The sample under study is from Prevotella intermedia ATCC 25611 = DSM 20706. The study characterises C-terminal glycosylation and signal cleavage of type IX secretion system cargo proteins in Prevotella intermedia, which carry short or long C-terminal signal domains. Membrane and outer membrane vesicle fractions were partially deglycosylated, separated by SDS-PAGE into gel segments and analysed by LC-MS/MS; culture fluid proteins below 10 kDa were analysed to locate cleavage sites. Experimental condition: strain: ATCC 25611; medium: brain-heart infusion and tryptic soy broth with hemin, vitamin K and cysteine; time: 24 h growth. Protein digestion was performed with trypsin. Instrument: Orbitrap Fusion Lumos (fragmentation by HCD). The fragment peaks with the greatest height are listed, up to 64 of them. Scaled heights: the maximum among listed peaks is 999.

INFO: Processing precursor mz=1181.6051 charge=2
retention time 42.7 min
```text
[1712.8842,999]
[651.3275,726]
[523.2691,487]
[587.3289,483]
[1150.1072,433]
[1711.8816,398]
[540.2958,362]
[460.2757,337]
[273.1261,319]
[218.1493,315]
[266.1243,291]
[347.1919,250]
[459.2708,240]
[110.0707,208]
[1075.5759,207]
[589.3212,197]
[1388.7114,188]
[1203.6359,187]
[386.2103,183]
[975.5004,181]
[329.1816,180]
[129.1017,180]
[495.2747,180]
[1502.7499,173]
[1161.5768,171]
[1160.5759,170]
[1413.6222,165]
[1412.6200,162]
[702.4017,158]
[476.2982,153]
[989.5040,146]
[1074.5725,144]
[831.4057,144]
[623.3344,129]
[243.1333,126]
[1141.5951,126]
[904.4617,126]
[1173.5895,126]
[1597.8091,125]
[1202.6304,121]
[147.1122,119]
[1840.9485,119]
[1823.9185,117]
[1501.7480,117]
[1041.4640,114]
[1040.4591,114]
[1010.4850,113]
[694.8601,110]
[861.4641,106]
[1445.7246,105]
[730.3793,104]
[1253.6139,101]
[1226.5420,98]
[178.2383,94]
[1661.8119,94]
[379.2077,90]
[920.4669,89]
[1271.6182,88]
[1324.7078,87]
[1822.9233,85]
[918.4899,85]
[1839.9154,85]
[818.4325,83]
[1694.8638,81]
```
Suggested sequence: (+42.01)-VMIHQPLGGVQGQASDIEIEAK
Confidence in the match: probable, 85%
Could also be: none
Formula: C102H168N28O34S
Precursor error: -1.8 ppm
Share of listed intensity explained: 55%
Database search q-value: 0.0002
Protein: ATP-dependent Clp protease proteolytic subunit (clpP, A0A2M8M9X5)
Location: 147-168
Taxon: Prevotella intermedia
Assignments:
- 651.3275: b5
- 523.2691: b4
- 1711.8816: y17
- 460.2757: y4
- 273.1261: b2
- 218.1493: y2
- 266.1243: int. HQ
- 347.1919: y3
- 110.0707: immonium H
- 589.3212: y5
- 386.2103: b3
- 975.5004: b9
- 329.1816: y3-H2O
- 129.1017: y1-H2O
- 495.2747: a4
- 1502.7499: y15 M+1
- 1161.5768: y11 M+1
- 1160.5759: y11
- 702.4017: y6
- 1074.5725: b10
- 623.3344: a5
- 243.1333: int. IE
- 904.4617: y8
- 1597.8091: y16-NH3
- 1202.6304: b11
- 147.1122: y1
- 1823.9185: y18-NH3 M+1
- 1501.7480: y15
- 861.4641: b7
- 379.2077: int. IHQ
- 920.4669: y18 2+
- 1271.6182: y12-NH3
- 1822.9233: y18-NH3
- 918.4899: b8
- 1694.8638: y17-NH3